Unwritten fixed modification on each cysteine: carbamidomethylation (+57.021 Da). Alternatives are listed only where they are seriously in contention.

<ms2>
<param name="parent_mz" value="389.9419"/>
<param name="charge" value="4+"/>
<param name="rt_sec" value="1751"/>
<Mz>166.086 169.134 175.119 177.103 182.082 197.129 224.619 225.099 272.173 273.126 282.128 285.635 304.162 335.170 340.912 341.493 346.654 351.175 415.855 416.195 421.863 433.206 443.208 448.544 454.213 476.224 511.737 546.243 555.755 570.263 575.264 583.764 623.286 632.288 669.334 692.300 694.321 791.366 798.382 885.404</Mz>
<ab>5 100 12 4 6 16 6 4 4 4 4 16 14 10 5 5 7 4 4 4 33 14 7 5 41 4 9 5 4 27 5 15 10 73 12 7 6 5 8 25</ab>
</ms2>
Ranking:
  PVPPGSHSEVHEER (99%)
Mods: none
Elemental formula: C66H101N21O23
Theoretical neutral mass: 1555.7379 Da
Error: +0.4 ppm
Share of listed intensity explained: 85%
Bonds covered: 11 of 13
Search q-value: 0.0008
Specificity: one end was not made by the enzyme
Stretches of unproven order: P1-V2, G5-S6
Fragment annotation: 169.13 is a2, 175.12 is y1, 197.13 is b2, 225.10 is internal SH, 285.64 is y4++, 304.16 is y2, 335.17 is y5++, 340.91 is y12++++, 341.49 is y8+++, 421.86 is y11+++, 433.21 is y3, 443.21 is y7++, 454.21 is y12+++, 476.22 is internal PPGSH, 511.74 is y8++, 546.24 is y9-H2O++, 570.26 is y4, 583.76 is y10++, 623.29 is y11-H2O++, 632.29 is y11++, 669.33 is y5, 798.38 is y6, 885.40 is y7

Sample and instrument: The study covers Ramazzottius varieornatus and Hypsibius exemplaris. Proteolysis: trypsin. Setup: Orbitrap Exploris 480, HCD.